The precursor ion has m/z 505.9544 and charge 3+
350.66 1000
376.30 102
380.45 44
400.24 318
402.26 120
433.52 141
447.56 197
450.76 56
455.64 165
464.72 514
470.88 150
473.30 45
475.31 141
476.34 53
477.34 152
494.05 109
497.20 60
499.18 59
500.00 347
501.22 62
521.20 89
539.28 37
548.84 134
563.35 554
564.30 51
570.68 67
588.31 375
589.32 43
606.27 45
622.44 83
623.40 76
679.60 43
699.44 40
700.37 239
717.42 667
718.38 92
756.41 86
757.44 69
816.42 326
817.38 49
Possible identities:
#1 (+229.16)-FSVHVESVLNR (confidence 99%)
PTMs: a TMT 6/10/11-plex tag on the N-terminus | Elemental formula: C65[13C]4H111N18[15N]O19 | Monoisotopic mass: 1514.8408 Da | Error: +0.4 ppm | Backbone bonds with an ion: 5 of 10 | Protein: Phosphorylase b kinase regulatory subunit alpha, skeletal muscle isoform (PHKA1, P46020) | Residues: 1107-1117 | Neutral mass: 1514.841 Da | Order not shown by the fragments: F1-V3, S7-V8, L9-R11
Annotation: [(402.26, "y3+"), (588.31, "y5+"), (717.42, "y6+"), (816.42, "y7+"), (477.34, "y8++"), (563.35, "b3+"), (700.37, "b4+"), (350.66, "b4++"), (400.24, "b5++"), (464.72, "b6++"), (548.84, "b8-H2O++"), (500.00, "prec-H2O+++"), (564.30, "b3+ 13C"), (589.32, "y5+ 13C"), (718.38, "y6+ 13C"), (817.38, "y7+ 13C")]

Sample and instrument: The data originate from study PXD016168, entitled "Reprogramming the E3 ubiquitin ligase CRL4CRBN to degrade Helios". Organism(s): Homo sapiens. The sample: run type: fraction series; strain: Jurkat; material: cells; health: T-cell acute lymphoblastic leukemia cell line; time: 4 hours; tmt channels: vehicle (DMSO) x3, ALV1 1 µM, ALV2 1 µM; fraction: 6. Proteins were digested with trypsin. Instrument: Orbitrap Fusion Lumos, CID. Fragment tolerance: 0.5 m/z.